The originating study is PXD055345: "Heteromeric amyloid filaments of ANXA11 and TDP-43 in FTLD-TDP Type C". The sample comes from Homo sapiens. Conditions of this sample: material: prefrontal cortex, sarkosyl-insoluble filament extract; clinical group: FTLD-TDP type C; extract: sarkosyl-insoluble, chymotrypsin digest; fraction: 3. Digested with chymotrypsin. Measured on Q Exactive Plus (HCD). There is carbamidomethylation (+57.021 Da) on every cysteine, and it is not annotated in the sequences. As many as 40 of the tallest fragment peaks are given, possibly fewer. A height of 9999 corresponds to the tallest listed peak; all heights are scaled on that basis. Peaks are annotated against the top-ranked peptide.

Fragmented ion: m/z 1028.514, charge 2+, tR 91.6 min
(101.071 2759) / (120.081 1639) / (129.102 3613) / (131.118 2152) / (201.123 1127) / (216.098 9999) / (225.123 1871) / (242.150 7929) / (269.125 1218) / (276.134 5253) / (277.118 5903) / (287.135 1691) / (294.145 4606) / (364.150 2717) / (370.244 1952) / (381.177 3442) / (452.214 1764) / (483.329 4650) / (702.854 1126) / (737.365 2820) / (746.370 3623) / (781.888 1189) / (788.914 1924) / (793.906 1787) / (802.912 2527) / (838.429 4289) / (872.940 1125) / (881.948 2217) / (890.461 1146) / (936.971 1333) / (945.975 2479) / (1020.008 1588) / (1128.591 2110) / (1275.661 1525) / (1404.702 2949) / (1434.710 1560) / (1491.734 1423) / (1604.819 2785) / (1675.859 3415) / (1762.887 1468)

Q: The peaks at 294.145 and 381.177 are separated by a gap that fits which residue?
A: Gap 87.032: serine (S), residue mass 87.032.

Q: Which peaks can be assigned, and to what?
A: SQ internal 216.10; b2 242.15; y2-NH3 277.12; y2-H2O 276.13; b4 483.33; y2 294.15; b15++ 838.43; b13++ 746.37; y3 381.18; b15 1675.86; b12 1404.70; b13-H2O++ 737.37; b14 1604.82; imm Q 101.07; y3-NH3 364.15; b14++ 802.91; b17++ 945.98; b16++ 881.95; b10 1128.59; b3 370.24; b2-NH3 225.12; b14-H2O++ 793.91; y4 452.21; ASQ internal 287.14; imm F 120.08; precursor-NH3++ 1020.01; b11 1275.66; b16 1762.89; b13 1491.73; b17-H2O++ 936.97; ASQ-H2O internal 269.13; SL internal 201.12; b12++ 702.85; b16-H2O++ 872.94

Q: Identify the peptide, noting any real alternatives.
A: IQKIKSGEEDFESLASQF
Confidence: very strong

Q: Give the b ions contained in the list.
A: b2, b3, b4, b10, b11, b12, b13, b14, b15, b16 and b17.